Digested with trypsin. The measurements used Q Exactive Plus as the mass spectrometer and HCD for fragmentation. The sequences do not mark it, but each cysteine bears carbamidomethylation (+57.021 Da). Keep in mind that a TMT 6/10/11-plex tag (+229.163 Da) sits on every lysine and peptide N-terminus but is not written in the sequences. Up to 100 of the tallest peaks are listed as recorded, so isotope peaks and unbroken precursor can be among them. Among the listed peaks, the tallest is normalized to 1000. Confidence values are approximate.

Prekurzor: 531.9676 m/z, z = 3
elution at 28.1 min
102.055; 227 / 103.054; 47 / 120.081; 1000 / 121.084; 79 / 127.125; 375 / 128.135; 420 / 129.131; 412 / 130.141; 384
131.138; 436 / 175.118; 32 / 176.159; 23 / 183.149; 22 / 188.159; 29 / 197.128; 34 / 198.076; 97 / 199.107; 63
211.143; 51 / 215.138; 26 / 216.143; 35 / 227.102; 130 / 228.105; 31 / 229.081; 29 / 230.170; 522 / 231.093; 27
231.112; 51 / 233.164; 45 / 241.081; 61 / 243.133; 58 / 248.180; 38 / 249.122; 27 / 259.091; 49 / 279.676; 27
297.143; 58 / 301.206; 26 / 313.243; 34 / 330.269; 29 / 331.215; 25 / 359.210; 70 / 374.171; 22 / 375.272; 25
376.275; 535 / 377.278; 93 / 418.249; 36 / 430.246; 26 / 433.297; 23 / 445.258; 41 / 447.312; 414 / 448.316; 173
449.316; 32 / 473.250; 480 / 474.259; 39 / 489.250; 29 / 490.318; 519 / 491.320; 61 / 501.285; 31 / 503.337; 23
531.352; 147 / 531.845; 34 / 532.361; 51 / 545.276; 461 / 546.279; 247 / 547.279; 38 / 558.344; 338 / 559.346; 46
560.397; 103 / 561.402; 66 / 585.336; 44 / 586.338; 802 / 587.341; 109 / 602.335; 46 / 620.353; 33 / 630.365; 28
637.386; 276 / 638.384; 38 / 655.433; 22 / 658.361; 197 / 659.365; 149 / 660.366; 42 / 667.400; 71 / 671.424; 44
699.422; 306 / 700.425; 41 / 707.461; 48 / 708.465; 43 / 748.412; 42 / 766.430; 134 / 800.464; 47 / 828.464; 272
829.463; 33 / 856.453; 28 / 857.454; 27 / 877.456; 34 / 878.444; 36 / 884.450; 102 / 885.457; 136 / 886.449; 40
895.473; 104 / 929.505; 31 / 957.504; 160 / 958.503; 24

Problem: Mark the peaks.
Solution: 102.055 imm. E, 120.081 imm. F, 121.084 imm. F isotope, 127.125 reporter, 128.135 reporter, 129.131 reporter, 130.141 reporter, 131.138 reporter, 215.138 int. LE-CO, 230.170 whole tag, 241.081 int. EE-H2O, 243.133 int. LE, 259.091 int. EE, 331.215 a1, 359.210 b1, 376.275 y1, 377.278 y1 isotope, 445.258 a2, 473.250 b2, 490.318 y2, 491.320 y2 isotope, 558.344 a3, 559.346 a3 isotope, 586.338 b3, 587.341 b3 isotope, 620.353 y3-NH3, 637.386 y3, 638.384 y3 isotope, 671.424 a4, 699.422 b4, 700.425 b4 isotope, 748.412 y4-H2O, 766.430 y4, 800.464 a5, 828.464 b5, 829.463 b5 isotope, 877.456 y5-H2O, 878.444 y5-NH3, 895.473 y5, 929.505 a6, 957.504 b6, 958.503 b6 isotope

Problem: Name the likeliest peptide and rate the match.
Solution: ENILEEFNK
Probability: 0.99

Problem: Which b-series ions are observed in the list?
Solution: b1, b2, b3, b4, b5 and b6.